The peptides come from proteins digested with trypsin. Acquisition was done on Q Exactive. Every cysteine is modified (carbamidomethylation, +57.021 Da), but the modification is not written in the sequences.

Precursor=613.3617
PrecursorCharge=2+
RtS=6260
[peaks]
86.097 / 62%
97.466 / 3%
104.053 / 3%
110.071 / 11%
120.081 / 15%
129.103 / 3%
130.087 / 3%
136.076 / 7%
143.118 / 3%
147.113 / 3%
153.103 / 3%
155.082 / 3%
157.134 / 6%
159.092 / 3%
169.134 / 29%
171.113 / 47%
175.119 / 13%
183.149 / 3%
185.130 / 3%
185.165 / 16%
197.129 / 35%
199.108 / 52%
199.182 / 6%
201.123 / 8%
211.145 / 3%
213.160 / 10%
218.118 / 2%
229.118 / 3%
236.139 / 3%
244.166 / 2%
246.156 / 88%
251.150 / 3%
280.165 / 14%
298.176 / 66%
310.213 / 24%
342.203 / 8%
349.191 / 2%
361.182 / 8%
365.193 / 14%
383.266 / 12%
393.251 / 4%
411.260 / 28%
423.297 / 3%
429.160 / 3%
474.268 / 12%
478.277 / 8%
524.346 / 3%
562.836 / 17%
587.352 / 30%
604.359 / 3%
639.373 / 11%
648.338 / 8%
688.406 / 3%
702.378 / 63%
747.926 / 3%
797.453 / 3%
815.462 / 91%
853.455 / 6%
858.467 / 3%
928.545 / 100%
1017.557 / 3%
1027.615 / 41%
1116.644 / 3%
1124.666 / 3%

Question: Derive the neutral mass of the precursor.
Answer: 1224.709 Da = 2 × (m/z − 1.00728).

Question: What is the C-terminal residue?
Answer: R, that is, arginine.

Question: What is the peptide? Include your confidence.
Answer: TPVLLDLLDAR (prob. 0.99)

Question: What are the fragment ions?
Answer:
* 175.119 = y1
* 246.156 = y2
* 361.182 = y3
* 474.268 = y4
* 587.352 = y5
* 702.378 = y6
* 815.462 = y7
* 928.545 = y8
* 1027.615 = y9
* 1124.666 = y10
* 562.836 = y10++
* 199.108 = b2
* 298.176 = b3
* 411.260 = b4
* 524.346 = b5
* 639.373 = b6
* 797.453 = y7-H2O
* 280.165 = b3-H2O
* 393.251 = b4-H2O
* 171.113 = a2
* 383.266 = a4
* 604.359 = parent-H2O++
* 169.134 = internal PV-CO
* 185.165 = internal VL-CO
* 197.129 = internal PV
* 201.123 = internal LD-CO
* 213.160 = internal VL
* 229.118 = internal LD
* 310.213 = internal PVL
* 342.203 = internal LLD
* 423.297 = internal PVLL
* 86.097 = L/I immonium
Probable second peptide in the scan: NLHLPIIIITGHGDVPLAVEAMK (4+, m/z 613.60): y1 147.113, y3 349.191, b3 365.193, b4 478.277, y6 648.338